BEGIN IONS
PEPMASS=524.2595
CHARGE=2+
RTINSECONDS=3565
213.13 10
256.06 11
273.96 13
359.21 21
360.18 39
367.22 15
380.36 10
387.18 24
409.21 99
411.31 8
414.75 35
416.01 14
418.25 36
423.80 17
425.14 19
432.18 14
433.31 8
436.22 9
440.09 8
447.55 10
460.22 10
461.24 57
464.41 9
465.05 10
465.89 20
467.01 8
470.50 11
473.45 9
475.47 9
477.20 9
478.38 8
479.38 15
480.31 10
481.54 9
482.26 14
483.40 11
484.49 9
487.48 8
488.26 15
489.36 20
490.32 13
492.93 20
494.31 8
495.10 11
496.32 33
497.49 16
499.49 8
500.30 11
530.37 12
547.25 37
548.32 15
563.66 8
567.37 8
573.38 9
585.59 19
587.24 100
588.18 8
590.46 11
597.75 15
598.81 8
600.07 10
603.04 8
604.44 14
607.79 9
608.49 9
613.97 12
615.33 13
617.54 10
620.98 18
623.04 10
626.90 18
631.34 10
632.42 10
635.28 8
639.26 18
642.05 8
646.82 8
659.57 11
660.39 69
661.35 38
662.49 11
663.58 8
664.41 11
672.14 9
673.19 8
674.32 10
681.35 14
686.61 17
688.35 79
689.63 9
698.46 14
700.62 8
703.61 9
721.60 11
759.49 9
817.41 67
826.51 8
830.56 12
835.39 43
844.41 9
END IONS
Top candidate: (+27.99)-AIFTGYYGK [high, 85%]
Formula: C51H70N10O14; Monoisotopic mass: 1046.5073 Da; Mass error: -2.7 ppm; Share of listed intensity explained: 25%; Bond coverage: 5 of 8
Ion assignments:
213.13,b2
360.18,b3
367.22,y3
418.25,y7++
461.24,b4
500.30,b5-H2O
587.24,y5
588.18,y5 isotope
681.35,b6
688.35,y6
826.51,b7-H2O
835.39,y7
844.41,b7

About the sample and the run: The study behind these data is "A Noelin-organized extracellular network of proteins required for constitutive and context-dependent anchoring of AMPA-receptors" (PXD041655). The study covers Mus musculus and Rattus norvegicus. Recorded for this sample: method: Orbitrap Elite, nanoLC-MS/MS, CID top-10, positive; genotype: wild type; treatment: affinity purification with anti-GluA1-4 antibody mix. The protease here was trypsin. Precursor fragmentation: CID. Fragment masses are of low resolution, good to about 0.5 m/z.